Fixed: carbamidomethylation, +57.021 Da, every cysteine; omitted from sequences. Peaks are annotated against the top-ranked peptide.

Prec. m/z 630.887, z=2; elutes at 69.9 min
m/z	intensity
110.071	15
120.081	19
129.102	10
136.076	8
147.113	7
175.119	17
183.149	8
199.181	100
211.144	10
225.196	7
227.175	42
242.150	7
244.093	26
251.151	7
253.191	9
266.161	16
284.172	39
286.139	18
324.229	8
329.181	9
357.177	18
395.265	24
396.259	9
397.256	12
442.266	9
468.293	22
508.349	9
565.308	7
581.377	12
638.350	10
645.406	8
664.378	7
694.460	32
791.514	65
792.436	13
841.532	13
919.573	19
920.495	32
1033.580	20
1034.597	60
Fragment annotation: 110.071 -> imm(H); 129.102 -> y1-H2O; 147.113 -> y1; 183.149 -> internal PL-CO; 199.181 -> a2; 211.144 -> internal PL; 227.175 -> b2; 244.093 -> internal DGA; 251.151 -> internal IH; 266.161 -> y2-H2O; 284.172 -> y2; 286.139 -> internal LDG; 324.229 -> internal PLI; 357.177 -> internal LDGA; 395.265 -> internal APLI; 396.259 -> y7 2+; 397.256 -> y3; 468.293 -> y4; 508.349 -> internal PLIAI; 581.377 -> y5; 645.406 -> internal PLIAIH; 694.460 -> y6; 791.514 -> y7; 919.573 -> y9; 1034.597 -> y10
Sequence: LLDGAPLIAIHK (almost certain, 99%)
Calculated monoisotopic mass: 1259.7602 Da
Bond coverage: 9 of 11
From protein: Haloacid dehalogenase-like hydrolase domain-containing protein 2 (HDHD2, Q9H0R4)
Organism: Homo sapiens
Order taken from the database: G4-A5

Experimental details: Sample organism: Homo sapiens. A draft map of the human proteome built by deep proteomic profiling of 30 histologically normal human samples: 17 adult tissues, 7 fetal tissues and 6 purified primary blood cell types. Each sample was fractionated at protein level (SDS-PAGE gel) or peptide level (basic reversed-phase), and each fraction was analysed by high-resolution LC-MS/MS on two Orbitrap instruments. MS/MS fragmentation: HCD.